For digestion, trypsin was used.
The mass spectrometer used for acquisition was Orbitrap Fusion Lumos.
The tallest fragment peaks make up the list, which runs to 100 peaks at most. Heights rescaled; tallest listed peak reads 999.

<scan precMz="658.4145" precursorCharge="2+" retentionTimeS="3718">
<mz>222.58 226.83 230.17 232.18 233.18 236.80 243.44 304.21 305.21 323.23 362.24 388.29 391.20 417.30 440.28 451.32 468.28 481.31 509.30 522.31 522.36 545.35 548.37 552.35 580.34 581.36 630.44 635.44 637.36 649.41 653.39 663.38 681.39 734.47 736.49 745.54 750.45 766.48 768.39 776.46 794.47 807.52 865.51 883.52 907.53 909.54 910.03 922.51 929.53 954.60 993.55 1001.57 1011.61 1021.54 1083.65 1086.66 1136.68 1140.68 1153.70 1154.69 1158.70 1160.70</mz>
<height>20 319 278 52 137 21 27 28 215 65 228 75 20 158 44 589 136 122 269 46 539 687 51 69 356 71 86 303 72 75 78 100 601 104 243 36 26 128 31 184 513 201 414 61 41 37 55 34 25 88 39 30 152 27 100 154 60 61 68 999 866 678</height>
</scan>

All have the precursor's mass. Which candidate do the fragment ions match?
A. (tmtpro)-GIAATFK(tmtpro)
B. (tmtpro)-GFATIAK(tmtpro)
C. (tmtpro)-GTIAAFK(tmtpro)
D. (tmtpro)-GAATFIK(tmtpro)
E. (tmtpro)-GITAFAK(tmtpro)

B - (tmtpro)-GFATIAK(tmtpro). For the b and y ions, the match counts are 4 for A, 12 for B, 4 for C, 4 for D and 6 for E.

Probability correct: 0.99
Peak annotations:
* 305.21 = cleaved tag
* 362.24 = b1
* 451.32 = y1
* 481.31 = a2
* 509.30 = b2
* 522.36 = y2
* 552.35 = a3
* 580.34 = b3
* 635.44 = y3
* 649.41 = parent-H2O^2+
* 653.39 = a4
* 663.38 = b4-H2O
* 681.39 = b4
* 736.49 = y4
* 766.48 = a5
* 776.46 = b5-H2O
* 794.47 = b5
* 807.52 = y5
* 865.51 = b6
* 954.60 = y6